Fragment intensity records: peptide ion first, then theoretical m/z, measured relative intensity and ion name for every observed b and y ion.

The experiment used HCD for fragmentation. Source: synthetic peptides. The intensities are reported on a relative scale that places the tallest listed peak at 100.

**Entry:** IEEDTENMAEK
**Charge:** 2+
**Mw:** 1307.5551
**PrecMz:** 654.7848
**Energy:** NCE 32
Product m/z,norm. int. %,assignment
147.1128,19,y1
243.1339,84,b2
276.1554,8,y2
347.1925,25,y3
372.1765,5,b3
478.2330,12,y4
487.2035,4,b4
592.2759,27,y5
721.3185,15,y6
822.3662,27,y7
937.3931,42,y8
1066.4358,100,y9
1195.4783,41,y10

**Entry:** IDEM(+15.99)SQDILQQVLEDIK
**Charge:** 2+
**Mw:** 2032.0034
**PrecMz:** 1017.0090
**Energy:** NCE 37
Product m/z,norm. int. %,assignment
147.1128,38,y1
229.1183,53,b2
260.1969,72,y2
358.1609,100,b3
375.2238,30,y3
504.2664,49,y4
505.1963,29,b4
617.3505,74,y5
716.4189,41,y6
835.3138,15,b7
844.4775,15,y7
972.5360,14,y8
1085.6201,48,y9
1313.7311,12,y11
1528.8217,11,y13

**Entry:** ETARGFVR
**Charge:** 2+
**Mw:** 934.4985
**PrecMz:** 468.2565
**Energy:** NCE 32
Product m/z,norm. int. %,assignment
175.1190,100,y1
231.0975,8,b2
274.1874,13,y2
353.2114,13,y6++
403.7352,81,y7++
421.2558,6,y3
458.2358,9,b4
478.2773,86,y4
515.2573,3,b5
662.3256,26,b6
761.3940,45,b7

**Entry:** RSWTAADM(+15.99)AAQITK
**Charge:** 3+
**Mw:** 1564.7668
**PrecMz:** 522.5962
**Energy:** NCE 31
Product m/z,norm. int. %,assignment
147.1128,47,y1
244.1404,4,b2
248.1605,37,y2
266.1373,2,b4++
301.6559,4,b5++
337.1745,5,b6++
361.2445,21,y3
389.7100,12,y7++
394.6879,9,b7++
430.2197,13,b3
447.2235,10,y8++
468.2056,21,b8++
482.7420,5,y9++
489.3031,24,y4
503.7242,8,b9++
531.2674,49,b4
539.2427,3,b10++
560.3402,65,y5
602.3045,100,b5
631.3774,91,y6
673.3416,52,b6
778.4128,21,y7
788.3686,67,b7
893.4397,23,y8
935.4040,9,b8
964.4768,9,y9
1006.4411,3,b9
1077.4781,4,b10
1205.5367,2,b11

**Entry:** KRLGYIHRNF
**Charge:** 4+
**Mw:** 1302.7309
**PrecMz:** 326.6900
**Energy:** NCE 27
Product m/z,norm. int. %,assignment
166.0863,20,y1
280.1292,4,y2
287.1483,34,y4++
290.1766,4,b7+++
309.6897,17,b5++
342.2103,3,b8+++
343.6903,14,y5++
392.5526,91,y9+++
425.2219,6,y6++
434.7612,4,b7++
436.2303,73,y3
453.7327,37,y7++
510.2747,23,y8++
573.2892,100,y4
618.3722,8,b5
686.3733,18,y5
849.4366,3,y6
906.4581,8,y7

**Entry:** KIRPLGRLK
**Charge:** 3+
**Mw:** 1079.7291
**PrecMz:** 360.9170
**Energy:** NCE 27
Product m/z,norm. int. %,assignment
147.1128,1,y1
242.1863,1,b2
260.1969,1,y2
342.2318,2,y6++
411.2770,1,b7++
420.2823,13,y7++
467.8191,3,b8++
473.3195,4,y4
476.8244,100,y8++
586.4035,1,y5
665.4457,1,b6
683.4563,6,y6

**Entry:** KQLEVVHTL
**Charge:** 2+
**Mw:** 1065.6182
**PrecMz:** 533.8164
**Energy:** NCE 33
Product m/z,norm. int. %,assignment
132.1019,8,y1
233.1496,44,y2
257.1608,16,b2
349.1976,2,y6++
370.2085,70,y3
417.7452,46,b7++
468.2691,27,b8++
469.2769,18,y4
499.2875,9,b4
568.3453,14,y5
598.3559,20,b5
697.4243,100,b6
810.4720,41,y7
834.4832,24,b7
938.5306,18,y8

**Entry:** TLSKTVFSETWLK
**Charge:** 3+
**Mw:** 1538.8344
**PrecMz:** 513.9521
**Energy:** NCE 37
Product m/z,norm. int. %,assignment
147.1128,67,y1
215.1390,53,b2
260.1969,73,y2
266.1605,2,b5++
274.1656,2,y4++
302.1711,6,b3
382.2029,2,y6++
430.2660,12,b4
446.2762,48,y3
531.3137,20,b5
547.3239,63,y4
619.8426,4,y10++
630.3821,18,b6
663.3586,5,y11++
676.3665,34,y5
719.9006,2,y12++
763.3985,100,y6
910.4669,64,y7
993.5251,3,b9
1009.5353,25,y8
1094.5729,2,b10
1110.5830,46,y9

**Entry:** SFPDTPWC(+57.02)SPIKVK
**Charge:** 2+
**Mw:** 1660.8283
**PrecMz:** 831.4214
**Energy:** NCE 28
Product m/z,norm. int. %,assignment
147.1128,4,y1
235.1077,6,b2
246.1812,4,y2
374.2762,2,y3
509.2811,1,y8++
548.2351,3,b5
557.8075,7,y9++
584.4130,3,y5
608.3314,18,y10++
665.8448,1,y11++
671.4450,3,y6
714.3712,100,y12++
787.9054,3,y13++
1017.5550,3,y8
1114.6078,31,y9
1215.6554,5,y10
1330.6824,3,y11
1427.7351,7,y12

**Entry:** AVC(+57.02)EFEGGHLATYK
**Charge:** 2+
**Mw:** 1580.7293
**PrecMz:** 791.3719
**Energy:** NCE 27
Product m/z,norm. int. %,assignment
147.1128,11,y1
171.1128,11,b2
310.1761,11,y2
331.1435,24,b3
411.2238,13,y3
460.1860,15,b4
482.2609,16,y4
561.7825,9,y10++
595.3450,9,y5
607.2545,6,b5
626.3038,3,y11++
706.3192,100,y12++
732.4039,6,y6
736.2971,3,b6
755.8534,11,y13++
789.4254,11,y7
846.4468,45,y8
975.4894,41,y9
987.3989,7,b9
1100.4829,10,b10
1122.5579,51,y10
1171.5200,10,b11
1251.6005,30,y11
1272.5677,5,b12
1411.6311,28,y12
1435.6311,6,b13

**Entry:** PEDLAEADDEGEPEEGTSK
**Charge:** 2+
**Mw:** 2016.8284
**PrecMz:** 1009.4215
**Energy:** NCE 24
Product m/z,norm. int. %,assignment
147.1128,4,y1
227.1026,16,b2
234.1448,11,y2
335.1925,6,y3
342.1296,35,b3
392.2140,18,y4
455.2137,30,b4
521.2566,14,y5
526.2507,39,b5
650.2991,3,y6
655.2933,33,b6
726.3304,22,b7
747.3519,100,y7
838.8603,3,y16++
841.3574,22,b8
876.3945,6,y8
896.3738,3,y17++
933.4160,31,y9
956.3843,19,b9
1062.4586,17,y10
1085.4269,12,b10
1142.4484,3,b11
1177.4855,19,y11
1271.4910,46,b12
1292.5125,31,y12
1363.5496,39,y13
1492.5922,27,y14
1497.5863,4,b14
1563.6293,22,y15
1676.7134,4,y16
1784.6981,3,b17
1791.7402,4,y17

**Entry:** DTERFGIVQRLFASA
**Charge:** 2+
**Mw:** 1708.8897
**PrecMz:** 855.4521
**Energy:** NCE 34
Product m/z,norm. int. %,assignment
177.0870,9,y2
217.0819,3,b2
248.1241,2,y3
395.1925,2,y4
502.2256,9,b4
523.7669,2,b9++
601.8174,11,b10++
649.2940,2,b5
664.3777,3,y6
682.8935,25,y12++
706.3155,1,b6
731.8937,5,b12++
747.4148,4,y13++
767.4122,5,b13++
792.4363,7,y7
797.9387,100,y14++
810.9283,9,b14++
819.3995,11,b7
891.5047,11,y8
918.4680,11,b8
1004.5887,2,y9
1046.5265,5,b9
1061.6102,14,y10
1208.6786,12,y11

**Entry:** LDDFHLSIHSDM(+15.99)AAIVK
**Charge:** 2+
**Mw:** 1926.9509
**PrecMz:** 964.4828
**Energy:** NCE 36
Product m/z,norm. int. %,assignment
147.1128,53,y1
229.1183,20,b2
246.1812,57,y2
344.1452,50,b3
359.2653,20,y3
430.3024,12,y4
491.2137,9,b4
501.3395,9,y5
539.7695,8,b9++
628.2725,100,b5
640.7990,72,b11++
648.3749,7,y6
714.3167,76,b12++
741.3566,56,b6
749.8352,47,b13++
785.3538,21,b14++
828.3887,33,b7
850.4272,14,y15++
850.4339,14,y8
941.4727,18,b8
987.4928,13,y9
1078.5316,11,b9
1165.5636,10,b10
1187.6089,13,y11
1280.5906,13,b11

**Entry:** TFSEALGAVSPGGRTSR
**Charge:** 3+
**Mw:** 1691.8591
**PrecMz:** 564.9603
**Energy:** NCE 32
Product m/z,norm. int. %,assignment
175.1190,9,y1
249.1234,15,b2
336.1554,3,b3
365.7014,3,y7++
409.2174,6,y8++
458.7516,5,y9++
494.2701,6,y10++
522.7809,54,y11++
536.2351,3,b5
579.3229,38,y12++
614.8415,30,y13++
679.3628,18,y14++
716.3650,2,b15++
722.8788,100,y15++
796.4130,4,y16++